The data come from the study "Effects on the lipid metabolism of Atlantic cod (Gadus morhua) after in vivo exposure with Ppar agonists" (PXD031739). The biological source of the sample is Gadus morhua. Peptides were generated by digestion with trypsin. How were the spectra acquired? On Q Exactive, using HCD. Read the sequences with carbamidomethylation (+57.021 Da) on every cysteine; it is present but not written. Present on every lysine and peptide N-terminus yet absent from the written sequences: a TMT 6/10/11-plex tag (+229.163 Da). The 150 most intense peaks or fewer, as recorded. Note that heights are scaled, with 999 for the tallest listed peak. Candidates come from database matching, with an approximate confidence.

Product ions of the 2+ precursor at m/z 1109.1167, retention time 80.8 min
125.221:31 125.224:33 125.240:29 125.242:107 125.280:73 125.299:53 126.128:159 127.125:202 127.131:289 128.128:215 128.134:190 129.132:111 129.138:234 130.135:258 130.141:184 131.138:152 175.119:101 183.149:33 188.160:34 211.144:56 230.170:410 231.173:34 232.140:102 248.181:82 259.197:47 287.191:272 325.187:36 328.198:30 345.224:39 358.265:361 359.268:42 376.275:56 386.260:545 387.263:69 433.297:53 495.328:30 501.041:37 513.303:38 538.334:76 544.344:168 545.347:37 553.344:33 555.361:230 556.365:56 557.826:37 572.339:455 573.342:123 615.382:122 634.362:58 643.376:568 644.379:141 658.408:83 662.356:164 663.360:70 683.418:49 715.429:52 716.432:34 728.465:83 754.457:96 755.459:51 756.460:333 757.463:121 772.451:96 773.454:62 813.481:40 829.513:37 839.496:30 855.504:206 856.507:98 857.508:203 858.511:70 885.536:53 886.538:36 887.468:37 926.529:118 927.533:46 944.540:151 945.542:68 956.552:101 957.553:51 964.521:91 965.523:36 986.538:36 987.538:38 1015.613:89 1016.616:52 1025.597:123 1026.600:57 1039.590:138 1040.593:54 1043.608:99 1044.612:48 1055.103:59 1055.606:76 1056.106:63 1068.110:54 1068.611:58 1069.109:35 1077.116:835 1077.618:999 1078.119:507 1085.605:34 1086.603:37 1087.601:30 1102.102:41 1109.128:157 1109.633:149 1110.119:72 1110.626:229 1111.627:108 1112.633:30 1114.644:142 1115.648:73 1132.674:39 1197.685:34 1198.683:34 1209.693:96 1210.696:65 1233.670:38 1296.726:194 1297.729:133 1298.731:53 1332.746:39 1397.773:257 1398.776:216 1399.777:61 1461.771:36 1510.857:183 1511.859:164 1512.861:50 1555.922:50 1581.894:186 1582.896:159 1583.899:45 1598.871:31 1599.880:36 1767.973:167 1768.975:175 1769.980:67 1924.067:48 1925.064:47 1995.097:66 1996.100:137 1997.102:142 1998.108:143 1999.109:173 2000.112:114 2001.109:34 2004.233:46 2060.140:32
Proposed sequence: GVWALTSVAM(ox)TTAQPLIGR (prob. 99%)
Modified residues: oxidation on M10; Formula: C96[13C]4H166N25[15N]O28S; Calculated mass: 2216.2190 Da; Precursor error: -0.1 ppm; Share of listed intensity explained: 79%; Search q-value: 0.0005; Organism: Gadus morhua; Precursor neutral mass: 2216.219 Da
What each peak is: 1077.618: prec-CH4SO²⁺ M+1; 1077.116: prec-CH4SO²⁺; 643.376: b4; 386.260: b2; 1078.119: prec-CH4SO²⁺ M+2; 572.339: b3; 230.170: tag ion; 358.265: a2; 756.460: b5; 127.131: tag reporter; 287.191: b1; 130.135: tag reporter; 1397.773: y14-CH4SO; 129.138: tag reporter; 555.361: y5; 1110.626: y11-CH4SO; 1398.776: y14-CH4SO M+1; 128.128: tag reporter; 855.504: y8; 857.508: b6; 127.125: tag reporter; 1296.726: y13-CH4SO; 128.134: tag reporter; 1581.894: y16-CH4SO; 130.141: tag reporter; 1510.857: y15-CH4SO; 1768.975: y17-CH4SO M+1; 544.344: a3; 1767.973: y17-CH4SO; 1511.859: y15-CH4SO M+1; 1582.896: y16-CH4SO M+1; 126.128: tag reporter; 131.138: tag reporter; 944.540: b7; 1114.644: b9; 644.379: b4 M+1; 1039.590: y10-CH4SO; 1297.729: y13-CH4SO M+1; 573.342: b3 M+1; 1025.597: b8-H2O; 615.382: a4; 757.463: b5 M+1; 926.529: b7-H2O; 129.132: tag reporter; 1111.627: y11-CH4SO M+1; 232.140: y2; 175.119: y1; 956.552: y9; 1043.608: b8; 856.507: y8 M+1; 754.457: y7; 1209.693: y12-CH4SO; 1015.613: a8; 728.465: a5; 538.334: y5-NH3; 1115.648: b9 M+1; 858.511: b6 M+1; 387.263: b2 M+1; 945.542: b7 M+1; 1769.980: y17-CH4SO M+2; 1210.696: y12-CH4SO M+1; 1399.777: b12-CH4SO; 1026.600: b8-H2O M+1; 556.365: y5 M+1; 211.144: internal PL; 1040.593: y10-CH4SO M+1; 1298.731: b11-CH4SO; 1016.616: a8 M+1; 755.459: y7 M+1; 957.553: y9 M+1; 1512.861: y15-CH4SO M+2; 683.418: y6; 1044.612: b8 M+1; 259.197: a1; 927.533: b7-H2O M+1; 1583.899: y16-CH4SO M+2; 359.268: a2 M+1; 345.224: y3; 545.347: a3 M+1; 829.513: a6; 1599.880: b14-CH4SO M+1; 1461.771: y14; 231.173: tag ion M+1; 1198.683: b10-CH4SO M+1; 1197.685: b10-CH4SO; 183.149: internal PL-CO; 1598.871: b14-CH4SO; 839.496: b6-H2O; 1112.633: y11-CH4SO M+2; 328.198: y3-NH3